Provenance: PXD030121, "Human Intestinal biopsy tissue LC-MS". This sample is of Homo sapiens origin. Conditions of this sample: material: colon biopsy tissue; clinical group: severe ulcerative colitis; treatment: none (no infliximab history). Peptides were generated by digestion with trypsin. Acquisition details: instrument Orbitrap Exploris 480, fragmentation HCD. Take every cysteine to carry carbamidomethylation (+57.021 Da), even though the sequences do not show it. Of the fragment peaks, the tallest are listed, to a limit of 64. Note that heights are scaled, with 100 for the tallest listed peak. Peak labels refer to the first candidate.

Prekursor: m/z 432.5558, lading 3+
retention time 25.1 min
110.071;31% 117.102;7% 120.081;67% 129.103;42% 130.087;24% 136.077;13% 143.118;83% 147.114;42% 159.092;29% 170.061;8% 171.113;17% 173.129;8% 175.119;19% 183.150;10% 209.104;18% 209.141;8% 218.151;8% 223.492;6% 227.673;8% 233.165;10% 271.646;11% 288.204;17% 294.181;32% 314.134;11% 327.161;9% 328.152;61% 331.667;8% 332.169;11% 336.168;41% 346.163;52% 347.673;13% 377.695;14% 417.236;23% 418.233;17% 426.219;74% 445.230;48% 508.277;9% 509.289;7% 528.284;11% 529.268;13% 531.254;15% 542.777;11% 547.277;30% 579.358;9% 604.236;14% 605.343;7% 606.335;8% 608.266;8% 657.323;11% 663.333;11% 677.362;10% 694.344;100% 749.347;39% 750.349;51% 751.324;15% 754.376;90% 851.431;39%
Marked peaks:
mz,ion
110.071,imm H
120.081,imm F
129.103,y1-H2O
130.087,y1-NH3
147.114,y1
209.104,b2
271.646,b5^2+
294.181,y2
314.134,int. PES
328.152,b3-H2O
346.163,b3
377.695,y6^2+
417.236,a4
426.219,y7^2+
445.230,b4
528.284,y4
657.323,y5
754.376,y6
851.431,y7
Proposed peptide: HAHVPPESFFK
Match probability: 0.99
PTMs: none
Elemental formula: C62H86N16O15
Calculated mass: 1294.6459 Da
Share of listed intensity explained: 50%
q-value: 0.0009